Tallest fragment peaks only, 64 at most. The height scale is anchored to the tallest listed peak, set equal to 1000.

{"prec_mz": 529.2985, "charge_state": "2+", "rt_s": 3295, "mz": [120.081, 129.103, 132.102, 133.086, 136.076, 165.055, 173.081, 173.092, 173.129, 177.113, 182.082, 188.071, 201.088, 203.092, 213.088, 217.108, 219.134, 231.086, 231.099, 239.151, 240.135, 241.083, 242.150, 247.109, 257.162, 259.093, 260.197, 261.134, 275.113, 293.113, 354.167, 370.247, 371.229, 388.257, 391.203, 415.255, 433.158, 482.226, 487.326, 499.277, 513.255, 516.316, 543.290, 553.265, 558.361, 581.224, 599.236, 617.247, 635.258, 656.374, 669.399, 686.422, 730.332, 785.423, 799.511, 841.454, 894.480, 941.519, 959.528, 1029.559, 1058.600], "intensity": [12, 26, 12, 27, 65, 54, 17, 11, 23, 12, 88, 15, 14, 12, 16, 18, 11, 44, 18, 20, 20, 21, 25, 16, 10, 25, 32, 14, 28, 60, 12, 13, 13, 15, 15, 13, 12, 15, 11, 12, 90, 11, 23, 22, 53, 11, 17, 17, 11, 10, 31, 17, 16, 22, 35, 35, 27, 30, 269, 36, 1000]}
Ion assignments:
ion	m/z
y1	132.102
y2	260.197
y3	388.257
y4	487.326
y5	558.361
y6	686.422
y7	799.511
b2	259.093
y3-H2O	370.247
y3-NH3	371.229
y6-NH3	669.399
b2-H2O	241.083
b3-H2O	354.167
b4-H2O	482.226
b5-H2O	553.265
a2	231.099
Candidate: EELQAVQKI - 90%
Modifications: none
Intensity explained: 13%
Cleavages seen: 7 of 8
Source protein: Zinc finger RNA-binding protein (ZFR, Q96KR1)
Position in protein: 739-747
Precursor neutral mass: 1056.582 Da
Order not fixed by the main ion series: none

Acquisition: In terms of species, the sample is from Homo sapiens. The sample: material: primary tumor tissue (colon); clinical group: colorectal signet ring cell carcinoma; extract: HLA class I peptides (W6/32 immunoprecipitation). Was there a digestion step? No, the peptides were measured without protease treatment. Source instrument: Orbitrap Ascend.